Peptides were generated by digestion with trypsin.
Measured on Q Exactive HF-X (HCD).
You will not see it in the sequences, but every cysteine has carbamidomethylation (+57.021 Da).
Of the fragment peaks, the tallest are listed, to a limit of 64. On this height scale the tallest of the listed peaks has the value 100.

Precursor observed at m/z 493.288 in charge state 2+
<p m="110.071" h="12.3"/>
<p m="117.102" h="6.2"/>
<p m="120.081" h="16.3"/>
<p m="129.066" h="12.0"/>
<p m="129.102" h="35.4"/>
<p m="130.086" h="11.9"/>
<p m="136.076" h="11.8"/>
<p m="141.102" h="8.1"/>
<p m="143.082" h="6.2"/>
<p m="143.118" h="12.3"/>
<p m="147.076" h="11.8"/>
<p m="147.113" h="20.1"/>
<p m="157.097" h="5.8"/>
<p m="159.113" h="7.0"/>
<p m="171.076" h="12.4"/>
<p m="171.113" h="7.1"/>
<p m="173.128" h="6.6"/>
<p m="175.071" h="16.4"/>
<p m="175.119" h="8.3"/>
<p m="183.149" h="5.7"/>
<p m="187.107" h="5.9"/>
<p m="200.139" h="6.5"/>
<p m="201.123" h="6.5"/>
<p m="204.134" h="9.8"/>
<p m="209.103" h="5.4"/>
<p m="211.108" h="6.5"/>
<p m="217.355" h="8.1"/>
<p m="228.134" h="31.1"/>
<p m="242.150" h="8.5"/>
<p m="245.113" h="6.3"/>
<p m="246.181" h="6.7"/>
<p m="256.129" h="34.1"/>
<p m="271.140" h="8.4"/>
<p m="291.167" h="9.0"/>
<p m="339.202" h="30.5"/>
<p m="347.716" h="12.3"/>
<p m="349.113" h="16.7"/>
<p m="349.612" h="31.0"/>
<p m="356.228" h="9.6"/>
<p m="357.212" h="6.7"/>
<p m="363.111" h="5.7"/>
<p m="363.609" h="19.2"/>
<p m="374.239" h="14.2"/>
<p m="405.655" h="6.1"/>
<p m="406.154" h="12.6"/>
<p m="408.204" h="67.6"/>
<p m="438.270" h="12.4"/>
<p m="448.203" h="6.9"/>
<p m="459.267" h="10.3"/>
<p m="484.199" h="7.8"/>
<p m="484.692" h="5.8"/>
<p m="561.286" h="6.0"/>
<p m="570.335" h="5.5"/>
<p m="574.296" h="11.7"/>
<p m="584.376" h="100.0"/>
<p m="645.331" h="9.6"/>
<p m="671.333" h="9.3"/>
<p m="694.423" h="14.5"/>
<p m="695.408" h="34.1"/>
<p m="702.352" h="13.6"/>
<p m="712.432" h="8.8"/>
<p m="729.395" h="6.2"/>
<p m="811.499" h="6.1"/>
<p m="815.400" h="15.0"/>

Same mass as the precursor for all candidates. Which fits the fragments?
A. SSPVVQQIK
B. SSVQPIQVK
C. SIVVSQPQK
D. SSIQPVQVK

SSVQPIQVK, option B.

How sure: 0.99
Fragment matches: y5 at 584.38; y1-H2O at 129.10; b3-H2O at 256.13; y6-NH3 at 695.41; internal-QPI at 339.20; y1 at 147.11; b2 at 175.07; y3 at 374.24; internal-VQPI at 438.27; y1-NH3 at 130.09; a2 at 147.08; y3-H2O at 356.23; y6 at 712.43; y3-NH3 at 357.21; y2 at 246.18; y7 at 811.50